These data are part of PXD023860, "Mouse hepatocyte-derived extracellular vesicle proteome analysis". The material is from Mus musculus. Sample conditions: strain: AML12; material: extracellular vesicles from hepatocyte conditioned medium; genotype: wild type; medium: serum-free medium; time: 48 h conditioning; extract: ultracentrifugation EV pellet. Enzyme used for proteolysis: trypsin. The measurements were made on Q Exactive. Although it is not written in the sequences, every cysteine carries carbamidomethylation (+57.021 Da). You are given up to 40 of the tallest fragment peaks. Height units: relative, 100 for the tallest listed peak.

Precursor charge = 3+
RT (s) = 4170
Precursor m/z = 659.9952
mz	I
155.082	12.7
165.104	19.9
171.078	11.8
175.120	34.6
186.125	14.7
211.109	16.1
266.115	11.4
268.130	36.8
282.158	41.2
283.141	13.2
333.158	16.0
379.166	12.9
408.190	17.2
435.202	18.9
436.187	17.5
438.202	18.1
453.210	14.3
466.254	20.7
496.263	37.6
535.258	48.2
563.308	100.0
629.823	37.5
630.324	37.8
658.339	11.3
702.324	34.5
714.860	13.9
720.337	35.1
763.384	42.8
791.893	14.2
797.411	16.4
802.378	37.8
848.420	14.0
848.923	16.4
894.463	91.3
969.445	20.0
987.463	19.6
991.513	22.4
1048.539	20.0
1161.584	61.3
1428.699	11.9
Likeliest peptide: QGPP[Oxidation]GPP[Oxidation]GPP[Oxidation]GPPSFPGPHR
Conf.: 90%
Could also be: nothing close
Calculated mass: 1976.9493 Da | Error: +7.3 ppm | Explained intensity: 90% | Precursor neutral mass: 1976.964 Da | Order not shown by the fragments: Q1-P3, S14-F15, G17-H19
Peaks accounted for: 155.082 -> internal GP; 171.078 -> internal P[Oxidation]G; 175.120 -> y1; 211.109 -> internal PP[Oxidation]; 266.115 -> b3-NH3; 268.130 -> internal GPP[Oxidation]; 282.158 -> y5++; 283.141 -> b3; 379.166 -> b4-NH3; 435.202 -> b5-H2O; 436.187 -> b5-NH3; 438.202 -> internal P[Oxidation]GPP[Oxidation]G; 453.210 -> b5; 466.254 -> y4; 496.263 -> y9++; 535.258 -> internal PP[Oxidation]GPP[Oxidation]G; 563.308 -> y5; 629.823 -> y12++; 630.324 -> y12++ 13C; 658.339 -> y13++; 702.324 -> b8-H2O; 714.860 -> y14++; 720.337 -> b8; 763.384 -> y15++; 791.893 -> y16++; 797.411 -> y7; 848.420 -> y17++; 848.923 -> y17++ 13C; 894.463 -> y8; 969.445 -> b11-H2O; 987.463 -> b11; 991.513 -> y9; 1048.539 -> y10; 1161.584 -> y11; 1428.699 -> y14